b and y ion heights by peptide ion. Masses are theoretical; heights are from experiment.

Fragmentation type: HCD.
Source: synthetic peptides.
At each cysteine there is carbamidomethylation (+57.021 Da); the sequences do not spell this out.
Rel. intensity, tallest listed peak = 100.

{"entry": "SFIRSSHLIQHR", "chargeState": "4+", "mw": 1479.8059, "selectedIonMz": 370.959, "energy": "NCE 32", "peaks": [[156.593, 3, "y2++"], [175.119, 48, "y1+"], [235.108, 2, "b2+"], [277.164, 63, "y4++"], [312.178, 27, "y2+"], [333.706, 13, "y5++"], [402.235, 3, "y6++"], [408.212, 10, "b7++"], [416.242, 17, "y10+++"], [440.236, 78, "y3+"], [465.265, 8, "y11+++"], [553.320, 100, "y4+"], [591.325, 8, "b5+"], [666.405, 38, "y5+"], [815.416, 4, "b7+"]]}

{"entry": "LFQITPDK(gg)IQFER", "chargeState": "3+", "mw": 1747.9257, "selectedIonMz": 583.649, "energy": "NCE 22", "peaks": [[175.119, 6, "y1+"], [261.160, 37, "b2+"], [290.148, 3, "y4++"], [304.162, 9, "y2+"], [389.218, 32, "b3+"], [451.230, 12, "y3+"], [467.759, 7, "y6++"], [502.302, 10, "b4+"], [573.799, 79, "y8++"], [579.289, 28, "y4+"], [603.350, 13, "b5+"], [624.323, 76, "y9++"], [680.865, 58, "y10++"], [692.373, 10, "y5+"], [744.894, 100, "y11++"], [818.428, 31, "y12++"], [1146.590, 6, "y8+"], [1247.638, 6, "y9+"]]}

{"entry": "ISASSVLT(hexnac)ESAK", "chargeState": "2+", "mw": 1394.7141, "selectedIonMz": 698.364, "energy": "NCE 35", "peaks": [[147.113, 27, "y1+"], [201.123, 100, "b2+"], [218.150, 24, "y2+"], [272.160, 13, "b3+"], [305.182, 97, "y3+"], [359.193, 16, "b4+"], [434.225, 100, "y4+"], [446.225, 17, "b5+"], [545.293, 67, "b6+"], [658.377, 24, "b7+"], [738.352, 14, "y5+"], [851.436, 16, "y6+"], [1037.536, 7, "y8+"]]}

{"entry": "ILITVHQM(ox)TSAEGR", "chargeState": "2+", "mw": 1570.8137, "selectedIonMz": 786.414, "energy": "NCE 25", "peaks": [[227.175, 48, "b2+"], [232.140, 37, "y2+"], [441.307, 19, "b4+"], [516.730, 52, "y9++"], [566.264, 35, "y10++"], [616.788, 100, "y11++"], [620.300, 16, "y6+"], [673.330, 90, "y12++"], [677.434, 23, "b6+"], [729.872, 32, "y13++"], [805.493, 32, "b7+"], [895.394, 59, "y8+"], [952.528, 20, "b8+"], [1032.453, 94, "y9+"], [1131.521, 35, "y10+"], [1232.569, 30, "y11+"], [1340.688, 24, "b12+"], [1345.653, 19, "y12+"]]}

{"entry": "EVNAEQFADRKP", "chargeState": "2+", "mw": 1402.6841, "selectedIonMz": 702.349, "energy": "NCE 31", "peaks": [[229.118, 30, "b2+"], [343.161, 32, "b3+"], [400.267, 59, "y3+"], [414.198, 25, "b4+"], [515.294, 17, "y4+"], [531.272, 24, "y9++"], [586.331, 32, "y5+"], [588.294, 100, "y10++"], [637.828, 19, "y11++"], [733.399, 70, "y6+"], [861.458, 79, "y7+"], [990.500, 62, "y8+"], [1061.537, 32, "y9+"], [1175.580, 53, "y10+"]]}

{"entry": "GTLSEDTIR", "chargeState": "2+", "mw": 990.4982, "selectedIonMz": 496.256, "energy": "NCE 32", "peaks": [[159.076, 12, "b2+"], [175.119, 9, "y1+"], [272.160, 1, "b3+"], [288.203, 3, "y2+"], [359.193, 2, "b4+"], [389.251, 13, "y3+"], [417.222, 2, "y7++"], [504.278, 20, "y4+"], [633.320, 31, "y5+"], [720.352, 100, "y6+"], [833.436, 28, "y7+"]]}

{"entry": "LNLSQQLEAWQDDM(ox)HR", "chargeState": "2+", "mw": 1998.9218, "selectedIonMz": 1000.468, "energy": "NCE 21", "peaks": [[175.119, 23, "y1+"], [228.134, 24, "b2+"], [341.218, 11, "b3+"], [428.250, 15, "b4+"], [459.213, 31, "y3+"], [556.309, 24, "b5+"], [574.240, 40, "y4+"], [684.367, 40, "b6+"], [689.267, 40, "y5+"], [722.817, 10, "y11++"], [786.847, 23, "y12++"], [797.452, 35, "b7+"], [817.326, 83, "y6+"], [830.363, 58, "y13++"], [886.905, 53, "y14++"], [926.494, 36, "b8+"], [943.926, 19, "y15++"], [997.531, 40, "b9+"], [1003.405, 100, "y7+"], [1074.442, 100, "y8+"], [1183.611, 27, "b10+"], [1203.485, 84, "y9+"], [1311.669, 10, "b11+"], [1316.569, 52, "y10+"], [1426.696, 14, "b12+"], [1444.627, 18, "y11+"], [1572.686, 10, "y12+"], [1659.718, 12, "y13+"]]}

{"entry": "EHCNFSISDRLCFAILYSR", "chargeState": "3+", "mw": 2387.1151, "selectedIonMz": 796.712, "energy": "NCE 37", "peaks": [[175.119, 56, "y1+"], [262.151, 11, "y2+"], [267.109, 67, "b2+"], [427.139, 10, "b3+"], [538.298, 19, "y4+"], [649.856, 58, "y10++"], [651.382, 17, "y5+"], [722.420, 8, "y6+"], [750.885, 21, "y12++"], [807.427, 14, "y13++"], [850.943, 28, "y14++"], [869.488, 17, "y7+"], [924.477, 29, "y15++"], [981.499, 37, "y16++"], [1029.519, 15, "y8+"], [1061.514, 100, "y17++"], [1142.603, 15, "y9+"]]}

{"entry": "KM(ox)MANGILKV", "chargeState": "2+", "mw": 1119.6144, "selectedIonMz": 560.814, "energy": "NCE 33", "peaks": [[118.086, 6, "y1+"], [246.181, 100, "y2+"], [276.138, 9, "b2+"], [296.633, 3, "b5++"], [325.143, 6, "b6++"], [359.265, 24, "y3+"], [407.178, 3, "b3+"], [478.215, 6, "b4+"], [592.258, 6, "b5+"], [643.414, 6, "y6+"], [649.280, 39, "b6+"], [714.451, 12, "y7+"], [762.364, 61, "b7+"], [845.491, 36, "y8+"], [875.448, 55, "b8+"], [992.527, 18, "y9+"], [1003.543, 3, "b9+"]]}

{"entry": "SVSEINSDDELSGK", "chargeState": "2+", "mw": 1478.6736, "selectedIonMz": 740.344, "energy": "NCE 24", "peaks": [[147.113, 2, "y1+"], [187.108, 48, "b2+"], [204.134, 11, "y2+"], [274.140, 15, "b3+"], [291.166, 24, "y3+"], [403.182, 38, "b4+"], [404.250, 8, "y4+"], [516.266, 16, "b5+"], [533.293, 5, "y5+"], [539.257, 13, "y10++"], [603.778, 2, "y11++"], [630.309, 4, "b6+"], [647.294, 35, "y12++"], [648.320, 7, "y6+"], [696.828, 2, "y13++"], [717.341, 2, "b7+"], [763.347, 14, "y7+"], [832.368, 2, "b8+"], [850.379, 35, "y8+"], [947.395, 8, "b9+"], [964.422, 100, "y9+"], [1076.438, 2, "b10+"], [1077.506, 42, "y10+"], [1189.522, 3, "b11+"], [1206.548, 12, "y11+"], [1276.554, 5, "b12+"], [1293.580, 47, "y12+"]]}

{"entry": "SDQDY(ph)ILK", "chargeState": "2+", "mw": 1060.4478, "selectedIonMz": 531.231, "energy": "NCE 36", "peaks": [[147.113, 100, "y1+"], [203.066, 51, "b2+"], [260.197, 81, "y2+"], [331.125, 4, "b3+"], [373.281, 20, "y3+"], [430.202, 2, "y6++"], [446.152, 7, "b4+"], [616.311, 48, "y4+"], [689.181, 4, "b5+"], [731.338, 75, "y5+"], [859.396, 5, "y6+"], [974.423, 6, "y7+"]]}